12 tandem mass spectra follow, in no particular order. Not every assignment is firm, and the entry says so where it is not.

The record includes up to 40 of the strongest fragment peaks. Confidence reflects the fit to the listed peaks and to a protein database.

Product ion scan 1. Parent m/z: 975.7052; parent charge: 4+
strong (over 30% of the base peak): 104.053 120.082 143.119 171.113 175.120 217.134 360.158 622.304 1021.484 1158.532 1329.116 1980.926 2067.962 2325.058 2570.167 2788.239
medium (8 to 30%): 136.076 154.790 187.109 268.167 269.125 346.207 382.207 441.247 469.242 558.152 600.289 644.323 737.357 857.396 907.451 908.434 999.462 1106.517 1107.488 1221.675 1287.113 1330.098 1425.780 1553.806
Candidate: not identified
Neutral mass: 3898.792 Da

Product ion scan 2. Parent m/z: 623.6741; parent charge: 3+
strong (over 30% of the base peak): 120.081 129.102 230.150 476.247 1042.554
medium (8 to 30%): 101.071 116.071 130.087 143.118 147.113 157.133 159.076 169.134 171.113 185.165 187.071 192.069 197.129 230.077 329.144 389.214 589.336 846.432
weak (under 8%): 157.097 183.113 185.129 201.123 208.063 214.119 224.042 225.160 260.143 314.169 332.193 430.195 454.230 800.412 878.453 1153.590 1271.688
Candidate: LGVNDVTKPVNE[+14.0157]LSGGQK, 0.85
Modified residues: methylation on E12
Cleavages seen: 10 of 17
Taxon: Bacillus subtilis
Neutral mass: 1868.000 Da
Residues whose order the peaks leave open: L1-G2, N4-V6, T7-K8, P9-V10, N11-E12, G16-Q17
Marked peaks: y1 at 147.113, y3 at 332.193, y4 at 389.214, y5 at 476.247, y6 at 589.336, y8 at 846.432, y10 at 1042.554, y12 at 1271.688, y15 2+ at 800.412, b2 at 171.113, y1-H2O at 129.102, y1-NH3 at 130.087, a2 at 143.118, int. VND at 329.144, int. NDVT at 430.195, int. PVNE[+14.0157] at 454.230, imm. Q at 101.071

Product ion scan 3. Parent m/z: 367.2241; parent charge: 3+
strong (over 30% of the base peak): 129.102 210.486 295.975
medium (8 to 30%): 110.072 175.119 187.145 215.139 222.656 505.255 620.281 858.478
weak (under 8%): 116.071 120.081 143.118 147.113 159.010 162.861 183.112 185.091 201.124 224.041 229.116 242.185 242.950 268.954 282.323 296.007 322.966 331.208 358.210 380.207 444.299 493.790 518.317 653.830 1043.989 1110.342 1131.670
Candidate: LKVE[+14.0157]GDLRR, 0.60 or LKVEGD[+14.0157]LRR, 0.30
Taxon: Bacillus subtilis
Neutral mass: 1098.650 Da
Marked peaks (first sequence): y1 at 175.119, y3 at 444.299, y3 2+ at 222.656, y6 2+ at 380.207, y7 at 858.478, y8 2+ at 493.790, b2 at 242.185

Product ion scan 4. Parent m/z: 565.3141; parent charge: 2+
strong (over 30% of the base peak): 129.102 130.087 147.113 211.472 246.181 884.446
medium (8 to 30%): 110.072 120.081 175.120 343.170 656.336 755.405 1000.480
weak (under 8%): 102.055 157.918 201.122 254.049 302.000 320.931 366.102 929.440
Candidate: RADE[+14.0157]GIVEVK, 0.75 or R[+14.0157]ADEGIVEVK, 0.05
Neutral mass: 1128.614 Da
Marked peaks (first sequence): y1 at 147.113, y2 at 246.181, b3 at 343.170, b6 at 656.336, b7 at 755.405, b8 at 884.446, y1-H2O at 129.102, y1-NH3 at 130.087, imm. E at 102.055

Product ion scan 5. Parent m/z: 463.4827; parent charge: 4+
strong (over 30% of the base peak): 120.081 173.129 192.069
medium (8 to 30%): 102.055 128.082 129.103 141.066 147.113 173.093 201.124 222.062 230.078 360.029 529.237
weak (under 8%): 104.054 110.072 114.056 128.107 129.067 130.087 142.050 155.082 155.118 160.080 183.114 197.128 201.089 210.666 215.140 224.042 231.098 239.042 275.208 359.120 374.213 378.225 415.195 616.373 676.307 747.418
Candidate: RQ[+0.9840]ENFAEEVMNQVKK, 0.65 or RQEN[+0.9840]FAEEVMNQVKK, 0.25 or R[+0.9840]QENFAEEVMNQVKK, 0.05
Taxon: Bacillus subtilis
Neutral mass: 1849.902 Da
Marked peaks (first sequence): y1 at 147.113, y2 at 275.208, y5 at 616.373, y6 at 747.418, y6 2+ at 374.213, b3 at 415.195, b4 at 529.237, b5 at 676.307, y1-H2O at 129.103, y1-NH3 at 130.087, imm. E at 102.055, imm. M at 104.054, imm. F at 120.081

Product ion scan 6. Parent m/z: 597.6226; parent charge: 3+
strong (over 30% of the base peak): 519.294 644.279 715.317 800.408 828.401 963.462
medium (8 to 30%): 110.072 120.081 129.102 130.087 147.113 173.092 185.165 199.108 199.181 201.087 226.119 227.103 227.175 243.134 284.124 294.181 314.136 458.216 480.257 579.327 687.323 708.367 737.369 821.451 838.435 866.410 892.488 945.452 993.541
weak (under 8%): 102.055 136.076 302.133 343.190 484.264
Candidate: RWN[+0.9840]GEALPESMPQFK, 0.99
Modified residues: deamidation on N3
Cleavages seen: 10 of 14
Taxon: Bacillus subtilis
Neutral mass: 1789.846 Da
Residues whose order the peaks leave open: R1-W2, G4-E5, S10-M11, P12-Q13
Marked peaks: y1 at 147.113, y2 at 294.181, y4 at 519.294, y6 at 737.369, y7 at 866.410, y8 at 963.462, b2 at 343.190, b3 at 458.216, b5 at 644.279, b6 at 715.317, b7 at 828.401, y1-H2O at 129.102, y1-NH3 at 130.087, y8-H2O at 945.452, a6 at 687.323, a7 at 800.408, int. EA-CO at 173.092, int. PE-CO at 199.108, int. EA at 201.087, int. PQ at 226.119, int. PE at 227.103, int. PES at 314.136, imm. E at 102.055, imm. F at 120.081

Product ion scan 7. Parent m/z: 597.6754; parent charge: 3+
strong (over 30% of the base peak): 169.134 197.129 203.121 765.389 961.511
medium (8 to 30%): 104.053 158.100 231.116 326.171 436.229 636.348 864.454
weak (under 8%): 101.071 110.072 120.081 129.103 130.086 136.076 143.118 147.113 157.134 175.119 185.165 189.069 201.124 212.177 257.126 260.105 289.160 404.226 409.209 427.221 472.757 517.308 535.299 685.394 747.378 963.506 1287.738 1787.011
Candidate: no confident match
Neutral mass: 1790.004 Da

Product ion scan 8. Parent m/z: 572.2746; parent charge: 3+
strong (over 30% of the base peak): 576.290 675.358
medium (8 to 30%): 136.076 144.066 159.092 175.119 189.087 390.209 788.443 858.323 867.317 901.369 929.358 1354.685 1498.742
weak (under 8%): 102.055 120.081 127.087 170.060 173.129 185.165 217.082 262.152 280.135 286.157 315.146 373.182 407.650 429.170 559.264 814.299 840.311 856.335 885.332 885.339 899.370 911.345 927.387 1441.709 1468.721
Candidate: unassigned
Neutral mass: 1713.802 Da

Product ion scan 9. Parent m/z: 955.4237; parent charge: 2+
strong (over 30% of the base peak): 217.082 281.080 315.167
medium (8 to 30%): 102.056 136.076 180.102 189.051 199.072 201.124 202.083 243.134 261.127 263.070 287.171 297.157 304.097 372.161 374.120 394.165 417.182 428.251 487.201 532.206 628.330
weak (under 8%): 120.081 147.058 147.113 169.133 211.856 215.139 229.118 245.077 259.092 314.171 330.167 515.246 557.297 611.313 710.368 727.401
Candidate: NSLIEAVC[+71.0371]ELDEELM[+15.9949]D, 0.90
Taxon: Bacillus subtilis
Neutral mass: 1908.833 Da
Marked peaks: y2 at 281.080, y3 at 394.165, b2 at 202.083, b3 at 315.167, b4 at 428.251, b5 at 557.297, b6 at 628.330, b7 at 727.401, y2-CH4SO at 217.082, y2-H2O at 263.070, y3-CH4SO at 330.167, b3-H2O at 297.157, b7-NH3 at 710.368, a3 at 287.171, int. SL at 201.124, int. IE-CO at 215.139, int. LD at 229.118, int. IE at 243.134, int. DE at 245.077, int. EE at 259.092, int. LM[+15.9949] at 261.127, int. C[+71.0371]E at 304.097, int. IEA at 314.171, int. DEE at 374.120, int. C[+71.0371]EL at 417.182, int. ELDE at 487.201, int. C[+71.0371]ELD at 532.206, imm. E at 102.056

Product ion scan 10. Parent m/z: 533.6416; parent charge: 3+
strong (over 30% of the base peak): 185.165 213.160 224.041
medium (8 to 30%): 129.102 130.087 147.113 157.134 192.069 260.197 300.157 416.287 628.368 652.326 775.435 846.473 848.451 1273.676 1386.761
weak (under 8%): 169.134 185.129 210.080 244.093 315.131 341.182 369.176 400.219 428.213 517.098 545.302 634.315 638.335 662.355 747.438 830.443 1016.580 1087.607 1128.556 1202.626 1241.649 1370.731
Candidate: no reliable match
Neutral mass: 1597.903 Da

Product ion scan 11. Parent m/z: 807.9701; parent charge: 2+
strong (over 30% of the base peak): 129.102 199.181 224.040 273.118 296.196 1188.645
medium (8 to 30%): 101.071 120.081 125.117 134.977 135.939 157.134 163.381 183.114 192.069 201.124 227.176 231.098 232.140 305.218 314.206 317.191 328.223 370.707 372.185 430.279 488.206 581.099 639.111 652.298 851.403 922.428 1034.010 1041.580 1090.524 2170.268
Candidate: VTLIFNANQALLAAR, 0.90
Modified residues: none
Cleavages seen: 6 of 14
Taxon: Bacillus subtilis
Neutral mass: 1613.926 Da
Peptide ends: one end was not made by the enzyme
Residues whose order the peaks leave open: V1-T2, N6-L11, A13-R15
Marked peaks: y3 at 317.191, y4 at 430.279, y10 at 1041.580, y11 at 1188.645, b2 at 201.124, b3 at 314.206, b2-H2O at 183.114, b3-H2O at 296.196, int. TLI at 328.223, imm. Q at 101.071, imm. F at 120.081

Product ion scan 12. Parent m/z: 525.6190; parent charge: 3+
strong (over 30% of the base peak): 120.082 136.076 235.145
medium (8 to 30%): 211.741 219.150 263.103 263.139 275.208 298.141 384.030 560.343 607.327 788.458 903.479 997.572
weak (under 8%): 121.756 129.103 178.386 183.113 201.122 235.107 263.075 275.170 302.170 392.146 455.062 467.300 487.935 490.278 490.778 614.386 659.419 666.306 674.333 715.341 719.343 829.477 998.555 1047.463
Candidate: YVVTDPANTPLEKK, 0.90
Modified residues: none
Cleavages seen: 6 of 13
Taxon: Bacillus subtilis
Neutral mass: 1573.835 Da
Peptide ends: one end was not made by the enzyme
Residues whose order the peaks leave open: Y1-V2, T4-D5, P6-A7, N8-T9, P10-E12
Marked peaks: y2 at 275.208, y5 at 614.386, y7 at 829.477, y9 at 997.572, y11 2+ at 607.327, b2 at 263.139, y1-H2O at 129.103, y9-H2O 2+ at 490.278, y9-NH3 2+ at 490.778, a2 at 235.145, int. VT-H2O at 183.113, int. VT at 201.122, imm. Y at 136.076

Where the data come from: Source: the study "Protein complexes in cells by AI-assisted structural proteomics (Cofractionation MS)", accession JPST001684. This sample is of Bacillus subtilis subsp. subtilis str. 168 origin. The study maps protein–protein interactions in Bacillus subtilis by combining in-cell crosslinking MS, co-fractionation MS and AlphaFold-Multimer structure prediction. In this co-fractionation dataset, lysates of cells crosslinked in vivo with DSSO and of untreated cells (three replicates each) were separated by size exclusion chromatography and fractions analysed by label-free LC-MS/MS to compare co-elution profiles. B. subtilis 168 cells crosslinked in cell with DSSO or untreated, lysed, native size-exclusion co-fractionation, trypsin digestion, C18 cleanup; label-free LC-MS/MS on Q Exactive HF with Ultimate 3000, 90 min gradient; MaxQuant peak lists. Cleavage enzyme: trypsin.